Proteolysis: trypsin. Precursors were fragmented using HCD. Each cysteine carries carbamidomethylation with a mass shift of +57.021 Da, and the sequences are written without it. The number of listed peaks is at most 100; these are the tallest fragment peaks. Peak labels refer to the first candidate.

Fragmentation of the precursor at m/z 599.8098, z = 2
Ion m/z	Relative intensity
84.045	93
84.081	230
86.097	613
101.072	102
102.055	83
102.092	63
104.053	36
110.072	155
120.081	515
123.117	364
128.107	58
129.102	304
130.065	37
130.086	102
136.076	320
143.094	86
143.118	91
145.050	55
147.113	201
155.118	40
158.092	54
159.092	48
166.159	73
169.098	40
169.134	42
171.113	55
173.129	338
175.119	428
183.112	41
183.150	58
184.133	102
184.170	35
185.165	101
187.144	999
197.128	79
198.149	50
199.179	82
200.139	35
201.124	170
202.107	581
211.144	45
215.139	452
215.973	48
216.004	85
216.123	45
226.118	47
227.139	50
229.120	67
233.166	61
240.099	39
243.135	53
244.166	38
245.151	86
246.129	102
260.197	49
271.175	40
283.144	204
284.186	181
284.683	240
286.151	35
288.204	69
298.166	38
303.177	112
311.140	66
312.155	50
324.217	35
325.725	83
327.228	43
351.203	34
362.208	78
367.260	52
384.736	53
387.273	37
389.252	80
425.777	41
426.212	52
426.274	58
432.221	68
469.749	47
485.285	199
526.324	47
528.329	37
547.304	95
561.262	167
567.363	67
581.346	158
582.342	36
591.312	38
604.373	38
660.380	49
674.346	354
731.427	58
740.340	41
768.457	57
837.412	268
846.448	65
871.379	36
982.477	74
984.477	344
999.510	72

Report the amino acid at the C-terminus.
Arginine, i.e. R.

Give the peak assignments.
* 175.119 = y_1+ +R
* 303.177 = y_2+ +Q
* 432.221 = y_3+ +E
* 561.262 = y_4+ +E
* 674.346 = y_5+ +L
* 837.412 = y_6+ +Y
* 984.477 = y_7+ +F
* 215.139 = b_2+ +TL
* 362.208 = b_3+ +F
* 158.092 = y_1-NH3+
* 286.151 = y_2-NH3+
* 197.128 = b_2-H2O+
* 187.144 = a_2+
* 84.045 = immonium E-H2O
* 86.097 = immonium L/I
* 101.072 = immonium Q
* 102.055 = immonium E
* 120.081 = immonium F
* 136.076 = immonium Y

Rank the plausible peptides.
  TLFYLEEQR 99%

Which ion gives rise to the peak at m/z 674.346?
m/z 674.346 = y_5+; the last 5 residues (LEEQR), charge 1+.